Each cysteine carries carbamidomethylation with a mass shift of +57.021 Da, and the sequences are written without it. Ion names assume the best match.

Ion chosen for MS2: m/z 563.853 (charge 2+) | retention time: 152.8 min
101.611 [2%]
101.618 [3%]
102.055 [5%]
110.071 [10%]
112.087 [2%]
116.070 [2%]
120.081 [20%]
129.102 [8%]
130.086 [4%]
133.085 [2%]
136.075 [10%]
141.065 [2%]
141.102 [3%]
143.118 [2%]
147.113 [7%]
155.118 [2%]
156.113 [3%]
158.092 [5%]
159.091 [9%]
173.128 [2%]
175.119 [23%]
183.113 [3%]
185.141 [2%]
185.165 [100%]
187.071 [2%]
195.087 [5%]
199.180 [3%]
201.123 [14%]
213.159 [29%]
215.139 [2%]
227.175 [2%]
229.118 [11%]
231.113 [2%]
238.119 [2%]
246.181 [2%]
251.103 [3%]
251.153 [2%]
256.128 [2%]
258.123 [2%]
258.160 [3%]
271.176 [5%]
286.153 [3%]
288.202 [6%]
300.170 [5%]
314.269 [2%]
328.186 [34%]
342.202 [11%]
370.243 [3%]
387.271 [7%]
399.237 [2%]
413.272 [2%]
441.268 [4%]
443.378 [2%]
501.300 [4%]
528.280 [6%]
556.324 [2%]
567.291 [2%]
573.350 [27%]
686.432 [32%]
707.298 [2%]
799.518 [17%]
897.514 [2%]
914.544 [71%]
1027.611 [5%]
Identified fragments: y1 +R (175.119); y2 +L (288.202); y3 +V (387.271); y4 +W (573.350); y5 +L (686.432); y6 +I (799.518); y7 +D (914.544); b2 +VI (213.159); b3 +D (328.186); b4 +I (441.268); y1-NH3 (158.092); y2-NH3 (271.176); y3-NH3 (370.243); y4-NH3 (556.324); y7-NH3 (897.514); a2 (185.165); a4 (413.272); internal IL-CO (199.180); internal ID-CO (201.123); internal IL (227.175); internal ID (229.118); internal WV-CO (258.160); internal WV (286.153); internal LW (300.170); internal IDI (342.202); internal LWV (399.237); internal DILW (528.280); imm. R-NH3 (112.087); imm. W (159.091)
Shortlist:
- VIDILWVLR | 99%
Modified residues: none
Theoretical neutral mass: 1125.6910 Da
Intensity explained: 77%
Cleavages seen: 7 of 8
Order not fixed by the main ion series: V1-I2

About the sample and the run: The digestion used trypsin. Mass spectrometer Q Exactive, fragmentation HCD.